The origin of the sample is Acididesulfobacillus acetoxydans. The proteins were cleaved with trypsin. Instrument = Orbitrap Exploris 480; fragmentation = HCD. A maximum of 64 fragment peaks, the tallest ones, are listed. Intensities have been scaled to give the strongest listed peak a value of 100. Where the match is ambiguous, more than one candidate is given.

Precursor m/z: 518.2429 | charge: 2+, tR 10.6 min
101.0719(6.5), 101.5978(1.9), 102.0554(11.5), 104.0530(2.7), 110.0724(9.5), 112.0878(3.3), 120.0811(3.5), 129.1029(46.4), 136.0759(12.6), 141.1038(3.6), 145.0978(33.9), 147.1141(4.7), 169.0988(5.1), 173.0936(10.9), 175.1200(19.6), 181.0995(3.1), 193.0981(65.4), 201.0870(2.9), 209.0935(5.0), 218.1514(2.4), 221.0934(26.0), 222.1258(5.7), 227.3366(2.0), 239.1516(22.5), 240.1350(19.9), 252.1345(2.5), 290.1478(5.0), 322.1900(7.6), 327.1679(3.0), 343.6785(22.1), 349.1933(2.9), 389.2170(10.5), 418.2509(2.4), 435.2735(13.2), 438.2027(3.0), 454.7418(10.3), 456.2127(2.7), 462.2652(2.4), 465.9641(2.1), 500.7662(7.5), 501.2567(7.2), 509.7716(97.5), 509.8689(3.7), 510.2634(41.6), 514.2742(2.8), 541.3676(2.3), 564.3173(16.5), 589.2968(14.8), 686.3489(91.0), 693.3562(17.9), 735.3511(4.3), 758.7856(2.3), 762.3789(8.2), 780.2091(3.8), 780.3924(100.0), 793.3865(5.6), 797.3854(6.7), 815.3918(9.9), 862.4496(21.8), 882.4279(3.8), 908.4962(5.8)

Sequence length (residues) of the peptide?
Peptide length = 9 residues.

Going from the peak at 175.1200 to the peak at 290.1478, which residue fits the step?
Delta = 115.0278; match: aspartate (D) (residue mass 115.0269).

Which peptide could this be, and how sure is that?
  GYEPAEVDR | 99%

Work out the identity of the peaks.
175.12  y1
290.15  y2
389.22  y3
589.30  y5
686.35  y6
343.68  y6^2+
815.39  y7
221.09  b2
797.39  y7-H2O
193.10  a2
102.06  immonium E
112.09  immonium R-NH3
136.08  immonium Y

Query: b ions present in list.
b2.

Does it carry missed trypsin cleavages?
It has none.